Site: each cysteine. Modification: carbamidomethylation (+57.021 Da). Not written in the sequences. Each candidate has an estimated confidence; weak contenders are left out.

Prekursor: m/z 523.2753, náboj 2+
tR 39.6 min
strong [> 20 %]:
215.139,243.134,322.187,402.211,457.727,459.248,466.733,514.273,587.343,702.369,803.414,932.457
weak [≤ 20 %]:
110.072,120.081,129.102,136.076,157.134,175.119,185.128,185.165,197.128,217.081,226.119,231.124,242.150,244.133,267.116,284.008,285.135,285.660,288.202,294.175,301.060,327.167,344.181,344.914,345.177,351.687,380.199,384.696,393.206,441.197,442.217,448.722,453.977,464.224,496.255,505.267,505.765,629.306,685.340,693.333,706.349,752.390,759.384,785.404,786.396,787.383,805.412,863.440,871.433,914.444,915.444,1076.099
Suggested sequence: LETDKHFR - high
Chemical formula: C46H72N14O14
Precursor mass error: +0.8 ppm
Share of listed intensity explained: 84%
From protein: Nucleobindin-2 (NUCB2, P80303)
Protein's organism: Homo sapiens
Precursor neutral mass: 1044.536 Da
Residues whose order the peaks leave open: none
Fragment ions: 110.07 [imm(H)], 120.08 [imm(F)], 175.12 [y1], 215.14 [a2], 217.08 [int TD], 243.13 [b2], 285.14 [int HF], 285.66 [y4-NH3^2+], 294.18 [y4^2+], 322.19 [y2], 327.17 [int TDK-H2O], 344.18 [b3], 345.18 [int TDK], 351.69 [y5^2+], 393.21 [y6-H2O^2+], 402.21 [y6^2+], 441.20 [b4-H2O], 442.22 [y3-NH3], 457.73 [y7-H2O^2+], 459.25 [y3], 466.73 [y7^2+], 514.27 [precursor-H2O^2+], 587.34 [y4], 685.34 [y5-NH3], 702.37 [y5], 706.35 [b6-H2O], 785.40 [y6-H2O], 786.40 [y6-NH3], 803.41 [y6], 871.43 [b7], 914.44 [y7-H2O], 932.46 [y7]

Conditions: Sample source (organism): Homo sapiens. These are HCD spectra.